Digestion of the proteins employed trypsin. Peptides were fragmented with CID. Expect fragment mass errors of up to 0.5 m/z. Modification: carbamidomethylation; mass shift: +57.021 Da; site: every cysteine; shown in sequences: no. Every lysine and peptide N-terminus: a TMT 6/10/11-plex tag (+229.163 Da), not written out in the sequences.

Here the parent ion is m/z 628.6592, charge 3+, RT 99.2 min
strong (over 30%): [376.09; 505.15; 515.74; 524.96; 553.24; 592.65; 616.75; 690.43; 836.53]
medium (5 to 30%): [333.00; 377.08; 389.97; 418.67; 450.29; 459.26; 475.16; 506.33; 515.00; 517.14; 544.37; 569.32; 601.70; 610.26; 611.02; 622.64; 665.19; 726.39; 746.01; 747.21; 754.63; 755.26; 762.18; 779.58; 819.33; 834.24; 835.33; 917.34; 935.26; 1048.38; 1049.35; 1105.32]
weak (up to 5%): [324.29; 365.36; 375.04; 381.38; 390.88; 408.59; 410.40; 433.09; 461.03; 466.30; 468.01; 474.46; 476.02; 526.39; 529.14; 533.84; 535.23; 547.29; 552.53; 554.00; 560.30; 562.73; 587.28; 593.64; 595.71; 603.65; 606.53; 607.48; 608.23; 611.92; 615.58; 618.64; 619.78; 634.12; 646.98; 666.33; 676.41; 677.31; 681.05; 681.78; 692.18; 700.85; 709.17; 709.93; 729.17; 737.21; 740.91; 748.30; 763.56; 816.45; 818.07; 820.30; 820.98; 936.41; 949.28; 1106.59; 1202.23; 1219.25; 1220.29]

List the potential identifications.
MDASLSTLGNCEK - 0.99

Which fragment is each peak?
b8-H2O++ 515.74
y9-H2O++ 616.75
b11++ 690.43
y2 505.15
b8++ 524.96
y1 376.09
b9++ 553.24
precursor-H2O+++ 622.64
b7-H2O++ 459.26
y5-NH3 819.33
y3 665.19
y5++ 418.67
b10++ 610.26
b10-H2O++ or b10-NH3++ 601.70
y6++ 475.16
b5 747.21
b8 1048.38
b7 935.26
y4++ 389.97
b12++ 755.26
y2 isotope 506.33
y12++ or y4-NH3 762.18
y3++ or a1 333.00
b7-H2O 917.34
y8++ 569.32
b8 isotope 1049.35
b6 834.24
y1 isotope 377.08
b7 isotope 936.41
y5-NH3 isotope 820.30
b5 isotope 748.30
y3 isotope 666.33
y6 949.28
b3-H2O 529.14
b4 634.12

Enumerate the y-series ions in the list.
y1, y2, y3, y4, y5, y6 and y8.

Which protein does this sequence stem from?
Dynein axonemal light chain 1 (Dnal1, Q05A62, Mus musculus), residues 40 to 52.